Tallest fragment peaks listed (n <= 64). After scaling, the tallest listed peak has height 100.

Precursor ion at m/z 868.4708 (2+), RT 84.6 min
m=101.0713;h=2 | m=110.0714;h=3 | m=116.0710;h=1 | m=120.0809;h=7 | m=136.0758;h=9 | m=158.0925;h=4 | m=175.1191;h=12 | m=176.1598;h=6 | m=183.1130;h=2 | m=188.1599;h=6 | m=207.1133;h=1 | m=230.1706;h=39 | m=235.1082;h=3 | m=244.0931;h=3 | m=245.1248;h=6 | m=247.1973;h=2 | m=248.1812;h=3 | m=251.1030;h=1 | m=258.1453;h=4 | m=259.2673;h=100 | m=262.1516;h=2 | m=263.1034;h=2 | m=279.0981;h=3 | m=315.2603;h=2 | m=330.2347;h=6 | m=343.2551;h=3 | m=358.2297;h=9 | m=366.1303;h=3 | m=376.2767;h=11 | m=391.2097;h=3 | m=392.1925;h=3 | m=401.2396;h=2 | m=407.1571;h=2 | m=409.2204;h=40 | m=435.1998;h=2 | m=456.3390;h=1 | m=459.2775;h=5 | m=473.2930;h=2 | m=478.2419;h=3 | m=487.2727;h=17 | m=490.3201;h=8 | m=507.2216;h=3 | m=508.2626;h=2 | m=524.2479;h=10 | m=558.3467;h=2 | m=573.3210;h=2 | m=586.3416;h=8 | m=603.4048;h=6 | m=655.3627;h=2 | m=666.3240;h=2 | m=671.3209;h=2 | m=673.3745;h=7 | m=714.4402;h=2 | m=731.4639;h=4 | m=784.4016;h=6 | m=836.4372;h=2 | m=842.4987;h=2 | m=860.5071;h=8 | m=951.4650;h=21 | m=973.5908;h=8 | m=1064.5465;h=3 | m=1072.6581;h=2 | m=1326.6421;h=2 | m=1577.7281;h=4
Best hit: SGLYDQVIEQLNK[+229.1629] - probable
Chemical formula: C74[13C]4H127N18[15N]O25
Monoisotopic mass: 1734.9355 Da
Mass error: -4.9 ppm
Matched intensity: 23%
Backbone bonds with an ion: 8 of 12
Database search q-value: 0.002
From protein: Probable NADH-dependent butanol dehydrogenase 1 (yugJ, O05239)
Position in protein: 45-57
Precursor neutral mass: 1734.927 Da
Peaks accounted for:
  376.2767 y1 +K[+229.1629]
  490.3201 y2 +N
  603.4048 y3 +L
  731.4639 y4 +Q
  860.5071 y5 +E
  973.5908 y6 +I
  1072.6581 y7 +V
  258.1453 b3 +SGL
  473.2930 y2-NH3
  714.4402 y4-NH3
  842.4987 y5-H2O
  101.0713 immonium Q
  136.0758 immonium Y
  230.1706 whole tag

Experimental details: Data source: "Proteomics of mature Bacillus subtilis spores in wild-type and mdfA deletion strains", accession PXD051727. This sample is of Bacillus subtilis PY79 origin. Proteolysis: trypsin. Instrument of acquisition: Orbitrap Fusion.